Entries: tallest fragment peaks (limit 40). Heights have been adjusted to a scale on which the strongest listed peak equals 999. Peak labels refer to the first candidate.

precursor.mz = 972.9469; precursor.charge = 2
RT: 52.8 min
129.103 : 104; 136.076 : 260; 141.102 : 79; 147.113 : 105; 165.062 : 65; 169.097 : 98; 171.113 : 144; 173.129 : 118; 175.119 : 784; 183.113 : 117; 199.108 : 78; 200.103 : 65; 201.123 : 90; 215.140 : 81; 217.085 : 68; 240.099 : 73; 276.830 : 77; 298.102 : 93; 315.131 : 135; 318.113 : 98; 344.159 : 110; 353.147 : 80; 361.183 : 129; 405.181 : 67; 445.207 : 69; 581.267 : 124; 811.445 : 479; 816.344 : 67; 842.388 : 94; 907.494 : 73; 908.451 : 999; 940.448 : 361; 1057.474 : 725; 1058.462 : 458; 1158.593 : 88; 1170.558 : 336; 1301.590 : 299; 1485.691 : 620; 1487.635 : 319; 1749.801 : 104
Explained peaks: [(175.119, "y1 +R"), (361.183, "y3 +AD"), (581.267, "y5 +GY"), (842.388, "y7 +NF"), (1057.474, "y9 +SQ"), (1170.558, "y10 +I"), (1301.590, "y11 +M"), (201.123, "b2 +VT"), (344.159, "y3-NH3"), (183.113, "b2-H2O"), (173.129, "a2"), (315.131, "int(EQG)"), (318.113, "int(GEM)"), (136.076, "imm(Y)")]
Putative peptide: VTEQGEMISQNFGYADR 90%
Elemental formula: C82H125N23O30S
Calculated mass: 1943.8683 Da
Precursor error: +5.6 ppm
Explained intensity: 41%
Bond coverage: 8 of 16
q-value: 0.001
Species: Phaeodactylum tricornutum
Precursor neutral mass: 1943.879 Da

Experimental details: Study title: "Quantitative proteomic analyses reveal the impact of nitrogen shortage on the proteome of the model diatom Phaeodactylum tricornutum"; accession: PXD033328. The specimen is from Phaeodactylum tricornutum. Sample conditions: strain: Pt1 CCMP2561; material: cells; time: 7 days. The proteins were cleaved with trypsin. Setup: Q Exactive HF, HCD.